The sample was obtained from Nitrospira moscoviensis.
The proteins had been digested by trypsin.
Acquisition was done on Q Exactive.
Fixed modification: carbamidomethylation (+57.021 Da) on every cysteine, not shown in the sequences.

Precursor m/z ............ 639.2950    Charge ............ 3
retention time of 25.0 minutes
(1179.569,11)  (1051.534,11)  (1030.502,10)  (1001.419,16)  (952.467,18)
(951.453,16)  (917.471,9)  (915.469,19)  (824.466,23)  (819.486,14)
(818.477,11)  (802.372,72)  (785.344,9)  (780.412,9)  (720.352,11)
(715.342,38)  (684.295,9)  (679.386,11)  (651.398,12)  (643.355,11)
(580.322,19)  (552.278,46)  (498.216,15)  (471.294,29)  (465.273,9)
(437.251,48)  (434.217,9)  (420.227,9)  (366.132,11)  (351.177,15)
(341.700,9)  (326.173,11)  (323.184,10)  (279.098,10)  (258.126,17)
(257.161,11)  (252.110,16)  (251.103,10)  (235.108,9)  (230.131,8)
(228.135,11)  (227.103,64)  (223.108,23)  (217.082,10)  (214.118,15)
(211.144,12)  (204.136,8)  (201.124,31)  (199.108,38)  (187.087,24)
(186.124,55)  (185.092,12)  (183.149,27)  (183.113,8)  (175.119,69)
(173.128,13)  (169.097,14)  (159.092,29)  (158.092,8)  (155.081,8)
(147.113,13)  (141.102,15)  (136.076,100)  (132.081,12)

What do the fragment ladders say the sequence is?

With m/z 639.2950 and charge 3+, the precursor has a neutral mass of 1914.863 Da.

y fragments, read from the C-terminus, starting with one water and one proton (19.018):
y1 175.119: +156.101 = R
y3 437.251: +262.132 = possibly V + Y
y4 552.278: +115.027 = D
y5 715.342: +163.064 = Y
y6 802.372: +87.030 = S
y7 915.469: +113.097 = L/I
y8 1030.502: +115.033 = D
Subtracting the last y ion from MH+: 885.37 = residues left unassigned

For the b series, read from the N-terminus and start from a proton (1.007):
b? 214.118: +213.111 = possibly G + R, or N + V
b? 351.177: +137.059 = H
b? 498.216: +147.039 = M(+15.99)
b? 684.295: +186.079 = W
b? 785.344: +101.049 = T
b? 1001.419: +216.075 = possibly D + T, or E + S

Between the cleavages of b 785.344 and y 1030.502, by the precursor mass: 101.03 = T

Sequence with mass gaps: [213.111]HM(ox)WTTDLSYD[262.132]R. Each L may be isoleucine.

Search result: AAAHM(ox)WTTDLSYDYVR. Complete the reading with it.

The gap of 213.111 is AAA, calculated 213.111.
The gap of 262.132 is YV, calculated 262.132.
Calculated mass 1914.857 Da; observed 1914.863 Da.

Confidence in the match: confident
Labelled peaks:
136.076	Imm-Y
158.092	y1-NH3
159.092	Imm-W
173.128	internal LS-CO
175.119	y1
183.113	internal LS-H2O
186.124	a3
201.124	internal LS
214.118	b3
217.082	internal TD
223.108	internal SY-CO
251.103	internal SY
257.161	y2-NH3
279.098	internal YD
323.184	a4
351.177	b4
366.132	internal SYD
420.227	y3-NH3
434.217	b5-CH4SO
437.251	y3
498.216	b5
552.278	y4
684.295	b6
715.342	y5
785.344	b7
802.372	y6
915.469	y7
1001.419	b9
1030.502	y8